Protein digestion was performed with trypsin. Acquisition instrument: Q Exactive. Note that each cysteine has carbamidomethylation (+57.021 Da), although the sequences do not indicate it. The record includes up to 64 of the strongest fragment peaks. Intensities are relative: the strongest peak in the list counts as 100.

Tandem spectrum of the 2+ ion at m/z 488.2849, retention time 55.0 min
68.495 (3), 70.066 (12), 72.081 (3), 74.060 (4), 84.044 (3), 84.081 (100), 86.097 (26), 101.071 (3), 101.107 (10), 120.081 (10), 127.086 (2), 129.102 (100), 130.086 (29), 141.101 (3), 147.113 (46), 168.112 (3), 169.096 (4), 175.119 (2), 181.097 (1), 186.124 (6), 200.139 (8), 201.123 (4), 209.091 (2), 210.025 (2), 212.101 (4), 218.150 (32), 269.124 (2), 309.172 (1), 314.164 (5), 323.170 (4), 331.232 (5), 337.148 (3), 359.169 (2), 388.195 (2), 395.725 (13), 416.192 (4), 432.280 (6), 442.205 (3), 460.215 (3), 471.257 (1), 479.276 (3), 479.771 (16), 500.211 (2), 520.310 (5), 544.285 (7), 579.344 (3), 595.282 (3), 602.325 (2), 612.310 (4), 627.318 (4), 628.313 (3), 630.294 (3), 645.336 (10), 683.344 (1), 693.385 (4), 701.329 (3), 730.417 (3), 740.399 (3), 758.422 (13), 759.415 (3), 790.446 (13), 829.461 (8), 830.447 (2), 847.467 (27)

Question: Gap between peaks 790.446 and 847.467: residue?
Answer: Peak-to-peak difference 57.021; matches glycine (G), residue mass 57.021.

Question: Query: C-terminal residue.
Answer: Lysine, i.e. K.

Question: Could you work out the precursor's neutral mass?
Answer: 974.555 Da, obtained as 2 × (m/z − 1.00728).

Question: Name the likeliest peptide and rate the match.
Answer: KGPNFTIAK, almost certain

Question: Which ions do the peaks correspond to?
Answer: immonium P = 70.07, immonium T = 74.06, immonium K-NH3 = 84.08, immonium L/I = 86.10, a1 = 101.11, immonium F = 120.08, y1-H2O = 129.10, y1-NH3 = 130.09, y1 = 147.11, b2-H2O = 168.11, b2-NH3 = 169.10, b2 = 186.12, y2-H2O = 200.14, y2-NH3 = 201.12, int. PN = 212.10, y2 = 218.15, int. GPN = 269.12, b6-H2O++ = 314.16, b6++ = 323.17, y3 = 331.23, int. PNF = 359.17, y7++ = 395.73, int. GPNF = 416.19, y4 = 432.28, int. PNFT = 460.22, p-H2O++ = 479.28, p-NH3++ = 479.77, b5 = 544.29, y5 = 579.34, b6-H2O = 627.32, b6-NH3 = 628.31, b6 = 645.34, y6 = 693.39, b7-H2O = 740.40, b7 = 758.42, y7 = 790.45, b8 = 829.46, y8-NH3 = 830.45, y8 = 847.47

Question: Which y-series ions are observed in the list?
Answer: y1, y2, y3, y4, y5, y6, y7 and y8.

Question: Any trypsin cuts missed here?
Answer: Yes; the enzyme missed 1, after K1.

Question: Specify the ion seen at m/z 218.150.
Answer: The peak at m/z 218.150 comes from y2, that is, the last 2 residues (AK), charge 1+.